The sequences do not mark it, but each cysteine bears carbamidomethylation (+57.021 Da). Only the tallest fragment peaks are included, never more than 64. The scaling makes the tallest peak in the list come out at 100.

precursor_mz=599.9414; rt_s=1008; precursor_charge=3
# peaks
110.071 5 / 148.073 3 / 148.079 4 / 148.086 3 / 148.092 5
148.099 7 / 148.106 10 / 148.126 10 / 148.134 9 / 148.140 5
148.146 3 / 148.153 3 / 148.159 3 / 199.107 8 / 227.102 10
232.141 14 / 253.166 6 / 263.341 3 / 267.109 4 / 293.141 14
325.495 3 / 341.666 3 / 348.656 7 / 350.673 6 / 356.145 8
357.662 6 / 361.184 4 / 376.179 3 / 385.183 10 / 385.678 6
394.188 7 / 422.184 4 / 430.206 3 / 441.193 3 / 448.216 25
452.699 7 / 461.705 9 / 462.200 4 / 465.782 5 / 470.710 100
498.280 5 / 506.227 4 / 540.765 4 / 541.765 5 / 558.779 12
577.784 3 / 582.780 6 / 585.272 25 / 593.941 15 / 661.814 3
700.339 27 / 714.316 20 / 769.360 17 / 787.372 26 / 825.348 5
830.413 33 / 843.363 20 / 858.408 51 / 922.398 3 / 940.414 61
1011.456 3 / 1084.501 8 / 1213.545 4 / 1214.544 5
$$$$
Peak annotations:
mz,ion
585.272,y4
293.141,y4²⁺
714.316,y5 +E
357.662,y5²⁺
1214.544,y9
1084.501,b8
1213.545,b9 +E
348.656,y5-H2O²⁺
593.941,prec-H2O³⁺
110.071,H immonium
Top hit: M[Oxidation]WLHHYSLEM[Oxidation]YQK - 0.80

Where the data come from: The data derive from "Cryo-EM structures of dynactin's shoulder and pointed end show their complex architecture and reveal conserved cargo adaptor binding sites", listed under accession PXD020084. Sample organism: Homo sapiens. Conditions of this sample: run type: fraction series; material: purified dynactin complex from brain; treatment: BS3 crosslinking; dose: 1.5 mM BS3; time: 2 hours crosslinking at 4 °C; extract: strong cation exchange crosslink enrichment; fraction: SCX fractions 22-23. The peptides result from digestion with trypsin. The instrument was Orbitrap Fusion Lumos.